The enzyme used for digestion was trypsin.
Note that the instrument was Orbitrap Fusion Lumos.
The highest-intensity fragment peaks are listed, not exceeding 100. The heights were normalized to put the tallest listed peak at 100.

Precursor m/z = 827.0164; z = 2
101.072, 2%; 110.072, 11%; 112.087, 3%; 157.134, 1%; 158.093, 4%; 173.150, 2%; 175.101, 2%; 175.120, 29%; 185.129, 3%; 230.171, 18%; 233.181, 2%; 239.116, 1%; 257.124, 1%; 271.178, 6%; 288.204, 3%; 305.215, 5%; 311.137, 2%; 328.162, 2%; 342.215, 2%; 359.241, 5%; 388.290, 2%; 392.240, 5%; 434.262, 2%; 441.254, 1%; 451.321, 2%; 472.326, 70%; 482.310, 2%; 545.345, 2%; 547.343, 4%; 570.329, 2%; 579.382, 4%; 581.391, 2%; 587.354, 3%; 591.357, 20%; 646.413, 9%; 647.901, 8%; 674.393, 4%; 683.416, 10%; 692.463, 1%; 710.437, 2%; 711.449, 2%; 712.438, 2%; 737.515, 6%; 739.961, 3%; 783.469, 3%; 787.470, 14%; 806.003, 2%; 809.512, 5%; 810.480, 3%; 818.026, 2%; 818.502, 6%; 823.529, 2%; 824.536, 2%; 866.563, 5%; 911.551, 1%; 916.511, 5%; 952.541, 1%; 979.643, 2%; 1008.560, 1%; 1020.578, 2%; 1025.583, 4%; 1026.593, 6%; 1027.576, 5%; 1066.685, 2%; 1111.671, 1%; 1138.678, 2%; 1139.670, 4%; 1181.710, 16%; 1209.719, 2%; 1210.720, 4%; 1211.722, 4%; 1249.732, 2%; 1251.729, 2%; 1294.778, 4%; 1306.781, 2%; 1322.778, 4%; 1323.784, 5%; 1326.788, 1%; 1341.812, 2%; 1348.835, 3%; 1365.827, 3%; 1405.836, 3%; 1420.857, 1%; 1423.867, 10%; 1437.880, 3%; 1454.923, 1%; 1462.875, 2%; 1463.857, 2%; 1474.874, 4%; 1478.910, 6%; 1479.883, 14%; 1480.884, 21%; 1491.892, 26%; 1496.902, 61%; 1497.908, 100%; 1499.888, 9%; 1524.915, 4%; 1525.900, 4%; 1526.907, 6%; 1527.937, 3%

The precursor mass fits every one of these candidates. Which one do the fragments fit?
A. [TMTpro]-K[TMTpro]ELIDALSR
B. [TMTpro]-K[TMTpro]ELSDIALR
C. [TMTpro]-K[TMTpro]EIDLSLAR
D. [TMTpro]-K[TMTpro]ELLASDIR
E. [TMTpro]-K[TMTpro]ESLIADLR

B.

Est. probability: 99%
Peaks accounted for: 112.087 [imm. R-NH3], 158.093 [y(1)-NH3], 175.120 [y(1)], 271.178 [y(2)-NH3], 288.204 [y(2)], 305.215 [whole tag], 342.215 [y(3)-NH3], 359.241 [y(3)], 472.326 [y(4)], 570.329 [y(5)-NH3], 587.354 [y(5)], 591.357 [b(5)^2], 647.901 [b(6)^2], 674.393 [y(6)], 683.416 [b(7)^2], 737.515 [b(1)], 739.961 [b(8)^2], 787.470 [y(7)], 818.502 [p-NH3^2], 866.563 [b(2)], 916.511 [y(8)], 979.643 [b(3)], 1066.685 [b(4)], 1181.710 [b(5)], 1294.778 [b(6)], 1365.827 [b(7)], 1478.910 [b(8)]